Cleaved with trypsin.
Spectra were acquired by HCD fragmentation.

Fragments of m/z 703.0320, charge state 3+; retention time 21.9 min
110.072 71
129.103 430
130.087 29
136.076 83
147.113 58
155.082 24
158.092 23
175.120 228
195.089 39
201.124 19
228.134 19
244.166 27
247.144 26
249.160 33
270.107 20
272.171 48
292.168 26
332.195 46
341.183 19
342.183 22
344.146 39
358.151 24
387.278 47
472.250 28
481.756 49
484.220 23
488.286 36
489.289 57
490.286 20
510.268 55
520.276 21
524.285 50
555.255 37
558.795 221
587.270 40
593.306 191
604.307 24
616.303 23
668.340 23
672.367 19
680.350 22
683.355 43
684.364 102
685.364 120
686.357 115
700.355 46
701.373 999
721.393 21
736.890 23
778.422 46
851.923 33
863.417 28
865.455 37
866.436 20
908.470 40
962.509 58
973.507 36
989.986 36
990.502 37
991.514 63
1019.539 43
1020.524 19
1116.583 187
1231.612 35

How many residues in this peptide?
Its length is 19 residues.

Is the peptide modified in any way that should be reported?
No, nothing to report.

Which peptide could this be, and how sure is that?
1. KYIDDLKDPGPSGKPYSAR, almost certain

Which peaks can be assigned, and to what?
y1 175.120
y5 593.306
y6 721.393
y7 778.422
y8 865.455
y9 962.509
y9++ 481.756
y10 1019.539
y10++ 510.268
y11 1116.583
y11++ 558.795
y12 1231.612
y12++ 616.303
y13++ 680.350
y14++ 736.890
y16++ 851.923
y17++ 908.470
y18++ 989.986
b2 292.168
b4 520.276
b8 991.514
y1-NH3 158.092
b8-H2O 973.507
internal DPG 270.107
internal KDP 341.183
internal IDD 344.146
internal PGPSGK 524.285
imm Y 136.076

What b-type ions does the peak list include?
b2, b4 and b8.

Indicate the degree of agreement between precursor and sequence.
Calculation gives m/z 703.0321, hence an error of -0.2 ppm.

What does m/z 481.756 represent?
m/z 481.756 = y9++; the last 9 residues (PSGKPYSAR), charge 2+.